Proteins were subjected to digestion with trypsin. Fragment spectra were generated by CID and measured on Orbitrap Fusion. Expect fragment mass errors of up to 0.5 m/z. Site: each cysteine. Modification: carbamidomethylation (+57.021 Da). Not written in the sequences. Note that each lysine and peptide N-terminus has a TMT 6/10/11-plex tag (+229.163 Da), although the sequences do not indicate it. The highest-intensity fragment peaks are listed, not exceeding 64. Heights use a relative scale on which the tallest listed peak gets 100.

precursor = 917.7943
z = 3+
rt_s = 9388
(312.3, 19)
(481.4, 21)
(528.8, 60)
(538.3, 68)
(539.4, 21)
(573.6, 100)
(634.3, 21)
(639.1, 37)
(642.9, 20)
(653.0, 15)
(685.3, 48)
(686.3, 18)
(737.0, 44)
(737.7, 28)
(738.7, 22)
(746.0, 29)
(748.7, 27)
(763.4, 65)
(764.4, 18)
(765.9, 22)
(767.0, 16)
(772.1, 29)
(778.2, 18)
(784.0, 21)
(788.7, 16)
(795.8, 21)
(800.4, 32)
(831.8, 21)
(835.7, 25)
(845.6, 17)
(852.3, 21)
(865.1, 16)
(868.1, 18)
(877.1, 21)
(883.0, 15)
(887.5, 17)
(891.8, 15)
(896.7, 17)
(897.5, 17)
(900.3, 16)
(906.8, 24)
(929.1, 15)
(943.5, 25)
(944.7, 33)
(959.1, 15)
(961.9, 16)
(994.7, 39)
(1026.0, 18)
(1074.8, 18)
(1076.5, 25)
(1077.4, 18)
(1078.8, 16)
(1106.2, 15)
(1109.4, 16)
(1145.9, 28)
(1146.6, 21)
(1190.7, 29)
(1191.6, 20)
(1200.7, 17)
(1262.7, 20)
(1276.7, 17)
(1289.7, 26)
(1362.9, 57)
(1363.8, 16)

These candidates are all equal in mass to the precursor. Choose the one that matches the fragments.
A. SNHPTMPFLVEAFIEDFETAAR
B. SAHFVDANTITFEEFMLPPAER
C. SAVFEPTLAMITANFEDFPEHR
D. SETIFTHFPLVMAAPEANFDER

It's C: SAVFEPTLAMITANFEDFPEHR. In terms of matched b and y ions, the counts are 2 for A, 5 for B, 16 for C and 3 for D.

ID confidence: very strong, 99%
Fragment ions: 312.3 -> y2, 538.3 -> y4, 539.4 -> y4 isotope, 573.6 -> b9++, 634.3 -> b4, 639.1 -> b10++, 685.3 -> y5, 686.3 -> y5 isotope, 737.0 -> b12-H2O++, 746.0 -> b12++, 763.4 -> b5, 764.4 -> b5 isotope, 800.4 -> y6, 943.5 -> b7-H2O, 1074.8 -> b8, 1076.5 -> y8, 1077.4 -> y8 isotope, 1190.7 -> y9, 1191.6 -> y9 isotope, 1276.7 -> b10, 1362.9 -> y11, 1363.8 -> y11 isotope